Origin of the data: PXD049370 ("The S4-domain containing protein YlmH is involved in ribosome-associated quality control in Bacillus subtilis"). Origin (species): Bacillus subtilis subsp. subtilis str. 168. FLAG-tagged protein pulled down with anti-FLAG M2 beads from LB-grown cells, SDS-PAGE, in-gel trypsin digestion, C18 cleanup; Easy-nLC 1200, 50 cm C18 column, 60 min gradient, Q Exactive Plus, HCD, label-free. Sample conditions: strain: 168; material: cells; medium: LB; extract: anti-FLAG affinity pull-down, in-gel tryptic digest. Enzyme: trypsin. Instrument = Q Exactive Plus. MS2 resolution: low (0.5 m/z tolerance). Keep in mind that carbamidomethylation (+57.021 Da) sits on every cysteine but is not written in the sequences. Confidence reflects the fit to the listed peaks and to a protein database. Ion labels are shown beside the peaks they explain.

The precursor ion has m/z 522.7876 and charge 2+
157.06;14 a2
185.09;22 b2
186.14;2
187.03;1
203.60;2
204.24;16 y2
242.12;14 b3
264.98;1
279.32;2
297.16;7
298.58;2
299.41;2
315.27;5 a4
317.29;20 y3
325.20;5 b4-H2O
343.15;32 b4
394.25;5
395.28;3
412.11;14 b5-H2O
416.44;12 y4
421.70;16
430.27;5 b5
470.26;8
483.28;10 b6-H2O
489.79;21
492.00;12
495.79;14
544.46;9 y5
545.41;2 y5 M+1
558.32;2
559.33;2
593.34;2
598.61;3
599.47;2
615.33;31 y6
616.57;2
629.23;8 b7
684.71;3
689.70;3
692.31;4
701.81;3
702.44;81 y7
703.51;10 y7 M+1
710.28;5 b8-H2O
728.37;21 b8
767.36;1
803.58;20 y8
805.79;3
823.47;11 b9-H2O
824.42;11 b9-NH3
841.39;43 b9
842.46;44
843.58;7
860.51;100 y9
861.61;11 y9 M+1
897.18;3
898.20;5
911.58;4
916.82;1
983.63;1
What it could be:
#1 [Delta:H(2)C(2)]-SAGTSAQVLGK, 0.85
Modifications: an acetaldehyde adduct on the N-terminus; Calculated mass: 1043.5611 Da; Mass error: -0.5 ppm; Explained intensity: 74%; Organism: Bacillus subtilis